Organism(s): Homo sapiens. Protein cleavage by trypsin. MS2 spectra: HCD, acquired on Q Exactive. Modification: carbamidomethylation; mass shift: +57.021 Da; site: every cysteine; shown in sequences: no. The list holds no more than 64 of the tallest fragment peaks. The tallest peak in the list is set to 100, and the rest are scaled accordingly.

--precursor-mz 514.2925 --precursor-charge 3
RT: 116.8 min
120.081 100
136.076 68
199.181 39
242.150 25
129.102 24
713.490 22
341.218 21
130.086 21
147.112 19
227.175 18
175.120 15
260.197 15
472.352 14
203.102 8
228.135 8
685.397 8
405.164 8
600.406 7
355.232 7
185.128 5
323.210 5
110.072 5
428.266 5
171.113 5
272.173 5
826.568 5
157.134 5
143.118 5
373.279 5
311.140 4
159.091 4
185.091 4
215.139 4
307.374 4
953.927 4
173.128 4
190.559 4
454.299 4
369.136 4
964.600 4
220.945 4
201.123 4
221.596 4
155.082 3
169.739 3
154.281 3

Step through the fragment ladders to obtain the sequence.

From precursor m/z 514.2925 and charge 3+, the neutral mass comes to 1539.856 Da.

Starting from water plus a proton (19.018), the y series reads from the C-terminus:
y1 147.112: +128.094 = K
y2 260.197: +113.085 = L/I
y3 373.279: +113.082 = L/I
y4 472.352: +99.073 = V
y5 600.406: +128.054 = Q
y6 713.490: +113.084 = L/I
y7 826.568: +113.078 = L/I
Subtracting the last y ion from MH+: 714.29 = residues left unassigned

The b-ion series, read from the N-terminus, with a start of 1.007 (one proton):
b2 203.102: +202.095 = a mass that would fit A + M, or T + T
b4 405.164: +202.062 = a mass that would fit A + M, or D + S

b 405.164 plus y 826.568 differs from the neutral mass plus two protons by 310.14 = a mass that would fit F + Y

Together the steps give [202.095][202.062][310.14]LLQVLLK, with each open stretch written as its mass. Mass does not tell L from I, so L stands for either.

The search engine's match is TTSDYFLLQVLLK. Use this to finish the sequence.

TT weighs 202.095, for the gap of 202.095.
SD weighs 202.059, for the gap of 202.062.
YF weighs 310.132, for the gap of 310.14.
Whole peptide: calculated 1539.855 Da, measured 1539.856.

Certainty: 0.99
Annotated peaks: 120.081: F immonium, 129.102: y1-H2O, 130.086: y1-NH3, 136.076: Y immonium, 147.112: y1, 185.091: b2-H2O, 199.181: internal-LL-CO, 203.102: b2, 227.175: internal-LL, 228.135: internal-QV, 242.150: internal-LQ, 260.197: y2, 311.140: internal-YF, 341.218: internal-LQV, 355.232: internal-LLQ, 373.279: y3, 405.164: b4, 454.299: internal-LLQV, 472.352: y4, 600.406: y5, 713.490: y6, 826.568: y7